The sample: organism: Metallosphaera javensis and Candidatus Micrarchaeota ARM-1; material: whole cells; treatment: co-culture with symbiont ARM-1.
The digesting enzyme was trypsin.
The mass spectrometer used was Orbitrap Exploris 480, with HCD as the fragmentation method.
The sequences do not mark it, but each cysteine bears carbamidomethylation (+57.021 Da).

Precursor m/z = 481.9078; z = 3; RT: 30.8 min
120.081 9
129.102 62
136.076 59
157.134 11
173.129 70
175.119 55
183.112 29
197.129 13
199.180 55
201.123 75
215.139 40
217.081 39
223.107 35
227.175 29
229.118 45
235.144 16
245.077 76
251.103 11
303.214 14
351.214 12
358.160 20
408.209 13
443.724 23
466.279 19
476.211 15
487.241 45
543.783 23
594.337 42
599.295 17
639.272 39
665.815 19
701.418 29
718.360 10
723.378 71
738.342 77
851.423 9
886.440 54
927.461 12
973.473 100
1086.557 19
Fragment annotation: imm. Y 136.076 | y1 175.119 | a2 201.123 | int. DE-CO 217.081 | int. SY-CO 223.107 | b2 229.118 | int. DE 245.077 | int. SY 251.103 | y2 303.214 | b3 358.160 | y6++ 443.724 | y3 466.279 | y7++ 487.241 | y8++ 543.783 | y4 594.337 | y9-H2O++ 599.295 | y10++ 665.815 | y5 723.378 | y6 886.440 | y7 973.473 | y8 1086.557
ID: LDELSYEQYKR (0.99)
Matched intensity: 61%
Residues whose order the peaks leave open: none